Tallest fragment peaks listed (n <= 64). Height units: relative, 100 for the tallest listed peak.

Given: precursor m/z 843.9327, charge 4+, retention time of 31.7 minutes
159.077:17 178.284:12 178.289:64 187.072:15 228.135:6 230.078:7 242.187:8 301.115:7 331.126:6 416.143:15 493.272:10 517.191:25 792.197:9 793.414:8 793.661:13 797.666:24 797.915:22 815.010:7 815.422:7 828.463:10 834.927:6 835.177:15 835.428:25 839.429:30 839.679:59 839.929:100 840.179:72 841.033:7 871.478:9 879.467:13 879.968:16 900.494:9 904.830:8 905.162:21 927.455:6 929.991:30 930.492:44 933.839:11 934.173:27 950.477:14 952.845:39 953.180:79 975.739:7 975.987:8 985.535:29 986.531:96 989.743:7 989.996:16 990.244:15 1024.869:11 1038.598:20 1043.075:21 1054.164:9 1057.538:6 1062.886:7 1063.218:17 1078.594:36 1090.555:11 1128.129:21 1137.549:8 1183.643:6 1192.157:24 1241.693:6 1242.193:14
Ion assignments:
ion	m/z
y15++	879.467
y16++	929.991
y17++	986.531
y18++	1043.075
y19++	1078.594
y20++	1128.129
y21++	1192.157
y22++	1241.693
y24+++	904.830
y25+++	933.839
y26+++	952.845
y28+++	1024.869
y29+++	1062.886
b2	187.072
b3	301.115
b4	416.143
b5	517.191
y14-NH3++	835.428
y21-NH3++	1183.643
a2	159.077
p-H2O++++	839.429
p-NH3++++	839.679
NDT internal	331.126
p-NH3++++ M+1	839.929
p-NH3++++ M+2	840.179
y15++ M+1	879.968
y24+++ M+1	905.162
y16++ M+1	930.492
y25+++ M+1	934.173
y26+++ M+1	953.180
y29+++ M+1	1063.218
y22++ M+1	1242.193
Candidate: DANDTGSTEVQVALLTAQINHLQGHFAEHKK, probable, 90%
Mods: none | Monoisotopic mass: 3371.6858 Da | Error: +4.7 ppm | Intensity explained: 69% | Backbone bonds with an ion: 14 of 30 | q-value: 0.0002 | Source protein: Small ribosomal subunit protein uS15 (rpsO, Q8X9M2) | Protein positions: 18-48 | Organism: Escherichia coli | Measured neutral mass: 3371.702 Da | Order taken from the database: D1-A2, T8-E9, A17-K31

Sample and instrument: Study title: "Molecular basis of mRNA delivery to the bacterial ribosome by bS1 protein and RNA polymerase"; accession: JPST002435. Sample species: Escherichia coli. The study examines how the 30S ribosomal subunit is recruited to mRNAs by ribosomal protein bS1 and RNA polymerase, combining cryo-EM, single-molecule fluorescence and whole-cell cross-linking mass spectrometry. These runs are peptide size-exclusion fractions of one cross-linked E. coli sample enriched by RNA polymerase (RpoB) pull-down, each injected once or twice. Conditions of this sample: fraction: peptide SEC fraction 6. Enzyme: trypsin. Note that the data were acquired on Orbitrap Fusion Lumos with HCD fragmentation.